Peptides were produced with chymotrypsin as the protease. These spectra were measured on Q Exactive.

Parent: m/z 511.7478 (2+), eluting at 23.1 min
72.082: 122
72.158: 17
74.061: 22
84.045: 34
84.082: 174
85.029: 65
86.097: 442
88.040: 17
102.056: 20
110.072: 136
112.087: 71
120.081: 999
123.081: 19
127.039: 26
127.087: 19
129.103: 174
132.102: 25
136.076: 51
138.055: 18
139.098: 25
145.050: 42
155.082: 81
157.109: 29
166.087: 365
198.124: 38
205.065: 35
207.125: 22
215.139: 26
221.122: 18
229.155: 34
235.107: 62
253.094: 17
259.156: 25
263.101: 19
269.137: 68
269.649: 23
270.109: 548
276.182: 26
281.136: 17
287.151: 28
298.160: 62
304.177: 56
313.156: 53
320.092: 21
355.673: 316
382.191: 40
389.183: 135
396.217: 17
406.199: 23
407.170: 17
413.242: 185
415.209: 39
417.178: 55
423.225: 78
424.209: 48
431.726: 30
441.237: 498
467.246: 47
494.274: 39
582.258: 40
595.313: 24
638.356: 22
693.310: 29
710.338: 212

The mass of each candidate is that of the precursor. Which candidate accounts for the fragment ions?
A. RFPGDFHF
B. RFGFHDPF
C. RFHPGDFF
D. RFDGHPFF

Answer: C

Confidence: near certain
Explained peaks: y1 (166.087), y2 (313.156), y5 (582.258), b2 (304.177), b3 (441.237), b4^2+ (269.649), b5 (595.313), b5^2+ (298.160), b6 (710.338), b6^2+ (355.673), b2-NH3 (287.151), b3-H2O (423.225), b3-NH3 (424.209), b6-NH3 (693.310), a2 (276.182), a3 (413.242), PG-CO internal (127.087), PG internal (155.082), DF-CO internal (235.107), DF internal (263.101), PGD internal (270.109), FHP internal (382.191), HPGD internal (407.170), PGDF internal (417.178), Imm-D (88.040), Imm-H (110.072), Imm-R-NH3 (112.087), Imm-F (120.081)